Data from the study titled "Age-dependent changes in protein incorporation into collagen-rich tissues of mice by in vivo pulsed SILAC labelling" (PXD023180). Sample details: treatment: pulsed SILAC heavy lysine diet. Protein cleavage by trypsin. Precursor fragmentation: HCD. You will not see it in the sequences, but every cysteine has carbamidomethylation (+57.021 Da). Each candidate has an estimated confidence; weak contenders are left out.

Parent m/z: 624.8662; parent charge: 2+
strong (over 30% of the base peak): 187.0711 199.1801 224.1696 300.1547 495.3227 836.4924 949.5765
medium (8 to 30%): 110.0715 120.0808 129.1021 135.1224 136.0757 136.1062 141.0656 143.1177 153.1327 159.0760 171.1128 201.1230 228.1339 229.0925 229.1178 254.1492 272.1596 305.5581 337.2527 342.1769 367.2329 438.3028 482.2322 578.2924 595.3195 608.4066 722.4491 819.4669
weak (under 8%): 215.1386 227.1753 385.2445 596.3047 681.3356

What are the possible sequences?
ADLINNLGTIAK(+6)
Confidence: 99%
Next best: n/a

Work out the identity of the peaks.
153.1327	y1 +K(+6)
224.1696	y2 +A
337.2527	y3 +I
438.3028	y4 +T
495.3227	y5 +G
608.4066	y6 +L
722.4491	y7 +N
836.4924	y8 +N
949.5765	y9 +I
187.0711	b2 +AD
300.1547	b3 +L
135.1224	y1-H2O
136.1062	y1-NH3
819.4669	y8-NH3
159.0760	a2
272.1596	a3
143.1177	internal LG-CO
171.1128	internal LG
199.1801	internal LI-CO
201.1230	internal DL-CO
215.1386	internal TI
227.1753	internal LI
228.1339	internal IN
229.0925	internal NN
229.1178	internal DL
342.1769	internal INN
385.2445	internal LGTI

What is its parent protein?
Heat shock protein HSP 90-alpha (Hsp90aa1, P07901), residues 101 to 112; it is shared, with other genes numbering 1.